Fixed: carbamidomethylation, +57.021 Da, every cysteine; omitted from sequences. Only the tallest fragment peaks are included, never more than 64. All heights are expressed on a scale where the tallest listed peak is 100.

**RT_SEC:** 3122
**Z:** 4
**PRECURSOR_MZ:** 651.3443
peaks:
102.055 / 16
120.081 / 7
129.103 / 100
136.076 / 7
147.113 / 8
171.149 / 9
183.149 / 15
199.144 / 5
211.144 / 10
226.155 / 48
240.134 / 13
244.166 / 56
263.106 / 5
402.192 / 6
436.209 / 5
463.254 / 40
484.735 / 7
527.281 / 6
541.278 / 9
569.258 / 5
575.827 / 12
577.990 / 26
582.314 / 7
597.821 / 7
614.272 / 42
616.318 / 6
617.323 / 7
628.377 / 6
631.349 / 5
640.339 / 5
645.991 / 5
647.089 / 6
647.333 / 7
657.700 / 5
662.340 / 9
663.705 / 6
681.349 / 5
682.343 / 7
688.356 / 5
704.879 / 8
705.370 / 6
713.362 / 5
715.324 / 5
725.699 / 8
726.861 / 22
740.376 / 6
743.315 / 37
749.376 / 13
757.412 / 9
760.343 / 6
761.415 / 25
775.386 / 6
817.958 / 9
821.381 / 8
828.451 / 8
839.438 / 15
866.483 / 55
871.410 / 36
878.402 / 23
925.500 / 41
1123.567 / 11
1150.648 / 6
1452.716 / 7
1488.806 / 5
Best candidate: MRNPDEKPILEEPKPAEAEALPK
Confidence: 0.99
Modifications: none
Chemical formula: C114H188N30O37S
Mass error: +0.3 ppm
Matched intensity: 81%
Cleavages seen: 17 of 22
Precursor neutral mass: 2601.348 Da
Assignments: [(102.055, "imm. E"), (129.103, "y1-H2O"), (147.113, "y1"), (183.149, "PI-CO internal"), (211.144, "PI internal"), (226.155, "y2-H2O"), (244.166, "y2"), (402.192, "b3"), (436.209, "b7++"), (463.254, "y9++"), (484.735, "b8++"), (541.278, "b9++"), (569.258, "PAEAEA internal"), (575.827, "y11++"), (577.990, "y16+++"), (582.314, "PILEE internal"), (597.821, "b10++"), (614.272, "b5"), (631.349, "y12-H2O++"), (647.089, "prec-NH3++++"), (662.340, "b11++"), (663.705, "y18+++"), (715.324, "a6"), (725.699, "b19+++"), (726.861, "b12++"), (743.315, "b6"), (749.376, "b20+++"), (757.412, "y7"), (761.415, "y14++"), (775.386, "b13++"), (817.958, "y15++"), (828.451, "y8"), (839.438, "b14++"), (866.483, "y16++"), (871.410, "b7"), (925.500, "y9"), (1123.567, "b20++"), (1150.648, "y11"), (1452.716, "b12")]

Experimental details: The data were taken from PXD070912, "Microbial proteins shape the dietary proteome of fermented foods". Sample details: material: tempeh; extract: SDS lysate, S-Trap tryptic peptides. Proteins were proteolysed with trypsin. Fragment spectra were generated by HCD and measured on Orbitrap Exploris 480.